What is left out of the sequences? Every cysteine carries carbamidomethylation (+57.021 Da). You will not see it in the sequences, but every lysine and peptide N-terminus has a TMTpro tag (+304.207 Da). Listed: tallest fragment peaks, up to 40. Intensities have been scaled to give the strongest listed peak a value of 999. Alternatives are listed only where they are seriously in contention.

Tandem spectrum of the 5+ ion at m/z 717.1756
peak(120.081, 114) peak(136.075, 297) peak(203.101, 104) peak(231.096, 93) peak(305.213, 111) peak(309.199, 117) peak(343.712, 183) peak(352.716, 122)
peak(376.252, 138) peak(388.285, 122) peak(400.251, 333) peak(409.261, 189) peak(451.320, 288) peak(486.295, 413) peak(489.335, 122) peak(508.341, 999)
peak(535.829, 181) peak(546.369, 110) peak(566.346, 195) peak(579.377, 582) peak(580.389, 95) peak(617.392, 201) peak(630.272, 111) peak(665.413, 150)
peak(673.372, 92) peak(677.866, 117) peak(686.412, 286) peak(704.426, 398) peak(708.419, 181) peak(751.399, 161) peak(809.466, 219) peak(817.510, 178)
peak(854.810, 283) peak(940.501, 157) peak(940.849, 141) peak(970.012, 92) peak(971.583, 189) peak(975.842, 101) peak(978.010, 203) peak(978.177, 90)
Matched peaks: 120.081 (Imm-F), 136.075 (Imm-Y), 203.101 (internal ET-CO), 231.096 (internal ET), 305.213 (tag ion), 376.252 (b1), 451.320 (y1), 489.335 (b2), 508.341 (y2), 579.377 (y3), 617.392 (b3), 686.412 (b4-H2O), 704.426 (b4), 708.419 (y4), 809.466 (y5), 817.510 (b5), 971.583 (b7-H2O)
Assignment: ALQSLATVFSSSGYQGETDLNDAITEAGK
Est. probability: 0.90
Runners-up: nothing close
Mods: only the fixed ones
Molecular formula: C143[13C]14H251N35[15N]4O55
Precursor error: +0.6 ppm
Intensity explained: 54%
Bonds covered: 10 of 28
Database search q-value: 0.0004
Source protein: Sorting nexin-9 (SNX9, Q9Y5X1)
Position in protein: 441-469
Species: Homo sapiens
Neutral mass: 3580.842 Da

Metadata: The biological material was derived from Homo sapiens. The sample: run type: fraction series; material: spinal cord tissue; extract: high-pH reversed-phase peptide fraction; fraction: 05. The protease here was trypsin. The peptide ions were fragmented by HCD; the mass spectrometer was Orbitrap Astral.